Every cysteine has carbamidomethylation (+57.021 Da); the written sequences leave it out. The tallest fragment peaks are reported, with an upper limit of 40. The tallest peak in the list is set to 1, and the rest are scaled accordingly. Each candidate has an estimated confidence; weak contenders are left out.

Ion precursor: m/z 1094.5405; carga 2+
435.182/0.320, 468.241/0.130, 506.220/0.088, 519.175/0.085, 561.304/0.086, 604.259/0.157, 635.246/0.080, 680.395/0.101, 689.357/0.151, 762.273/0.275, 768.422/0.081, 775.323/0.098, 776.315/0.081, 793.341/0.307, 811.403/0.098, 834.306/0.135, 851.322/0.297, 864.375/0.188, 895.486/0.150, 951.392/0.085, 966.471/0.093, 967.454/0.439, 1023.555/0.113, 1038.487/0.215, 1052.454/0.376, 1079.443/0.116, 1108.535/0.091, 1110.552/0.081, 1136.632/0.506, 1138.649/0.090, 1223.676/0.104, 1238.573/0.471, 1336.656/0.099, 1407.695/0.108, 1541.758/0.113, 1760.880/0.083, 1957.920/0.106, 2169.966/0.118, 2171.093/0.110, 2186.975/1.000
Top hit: VIPAADLSQQISTAGTEASGTGN (good, 90%)
Chemical formula: C90H150N26O37
Matched intensity: 34%
Cleavages seen: 9 of 22
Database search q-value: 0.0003
Protein: Glycogen phosphorylase, brain form (PYGB, P11216)
Position in protein: 657-679
Precursor neutral mass: 2187.066 Da
Peptide ends: one end was not made by the enzyme
Order taken from the database: V1-L7, S8-Q9, G15-E17, S19-N23
Assignments: 435.182 = y5 | 506.220 = y6 | 680.395 = b7 | 775.323 = y9-H2O | 776.315 = y9-NH3 | 793.341 = y9 | 864.375 = y10 | 895.486 = b9 | 1023.555 = b10 | 1052.454 = y12 | 1136.632 = b11 | 1223.676 = b12 | 1957.920 = y21-H2O

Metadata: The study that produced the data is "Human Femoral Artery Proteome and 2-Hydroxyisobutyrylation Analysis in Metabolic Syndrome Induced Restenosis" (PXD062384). Biological source: Homo sapiens. The proteins were cleaved with trypsin. Instrument of acquisition: timsTOF Pro. Charge deconvolution was applied to those fragments whose charge was readable.